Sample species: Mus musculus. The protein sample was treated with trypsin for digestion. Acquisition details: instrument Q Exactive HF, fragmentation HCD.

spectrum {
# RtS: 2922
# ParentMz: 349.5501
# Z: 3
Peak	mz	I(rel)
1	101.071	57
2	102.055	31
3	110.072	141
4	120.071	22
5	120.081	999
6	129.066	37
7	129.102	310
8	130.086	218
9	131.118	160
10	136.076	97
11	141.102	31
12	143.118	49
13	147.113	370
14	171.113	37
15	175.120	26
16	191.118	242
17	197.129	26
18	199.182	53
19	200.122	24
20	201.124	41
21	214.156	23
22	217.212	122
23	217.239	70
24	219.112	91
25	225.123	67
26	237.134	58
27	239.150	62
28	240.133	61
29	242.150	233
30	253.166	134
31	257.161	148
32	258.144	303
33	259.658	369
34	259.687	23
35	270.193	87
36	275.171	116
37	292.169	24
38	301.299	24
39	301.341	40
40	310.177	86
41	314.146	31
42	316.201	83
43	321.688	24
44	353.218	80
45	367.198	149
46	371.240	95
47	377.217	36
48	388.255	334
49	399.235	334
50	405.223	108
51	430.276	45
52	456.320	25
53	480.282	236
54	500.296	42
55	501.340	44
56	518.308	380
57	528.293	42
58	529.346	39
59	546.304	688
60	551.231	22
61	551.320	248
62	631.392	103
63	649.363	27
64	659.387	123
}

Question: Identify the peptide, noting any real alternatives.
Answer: IREFILQK [confident, 99%]

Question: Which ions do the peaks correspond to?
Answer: {"120.081": "imm(F)", "546.304": "b4", "518.308": "a4", "147.113": "y1", "388.255": "y3", "399.235": "b3", "129.102": "y1-H2O", "258.144": "y2-NH3", "191.118": "b3-H2O^2", "242.150": "internal-LQ", "130.086": "y1-NH3", "257.161": "y2-H2O", "253.166": "b2-NH3", "659.387": "b5", "275.171": "y2", "631.392": "a5", "371.240": "a3", "270.193": "b2", "101.071": "imm(Q)", "501.340": "y4", "528.293": "b4-H2O", "102.055": "imm(E)", "321.688": "b5-NH3^2", "200.122": "b3^2", "214.156": "internal-LQ-CO"}

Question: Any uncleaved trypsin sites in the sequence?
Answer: 1, C-terminal to R2.

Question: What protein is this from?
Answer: Vacuolar protein sorting-associated protein 52 homolog (Vps52, Q8C754), residues 238 to 245.

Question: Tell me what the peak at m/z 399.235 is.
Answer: The ion observed at m/z 399.235 is b3. It represents the first 3 residues (IRE), charge 1+.

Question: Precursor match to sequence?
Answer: Theory gives m/z 349.5501; the error is then +0.1 ppm.